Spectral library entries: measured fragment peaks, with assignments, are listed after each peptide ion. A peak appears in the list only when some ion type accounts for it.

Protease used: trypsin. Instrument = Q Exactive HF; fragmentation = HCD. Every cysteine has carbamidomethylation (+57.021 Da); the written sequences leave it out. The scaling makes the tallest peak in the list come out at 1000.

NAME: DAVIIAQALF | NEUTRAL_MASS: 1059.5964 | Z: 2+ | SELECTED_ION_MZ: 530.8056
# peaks
101.0713/121 Q immonium
120.0809/1000 F immonium
157.1335/127 internal IA-28
159.0762/325 a2
166.0861/847 y1
172.1077/27 internal AQ-28
185.1284/176 internal IA
185.1643/36 internal VI-28
187.0711/667 b2
199.1801/57 internal II-28
200.1027/304 internal AQ
213.1592/54 internal VI
227.1749/94 internal II
258.1445/104 a3
271.1395/279 internal AQA
279.1700/115 y2
284.1963/54 internal AVI
286.1392/733 b3
298.2131/72 internal IIA
313.1863/232 internal IAQ
371.2287/26 a4
384.2231/225 internal IAQA
397.2809/32 internal AVII
399.2231/371 b4
426.2722/51 internal IIAQ
460.2559/21 y4-18
512.3077/148 b5
583.3434/120 b6
782.4384/95 b8
END
ID confidence: 0.99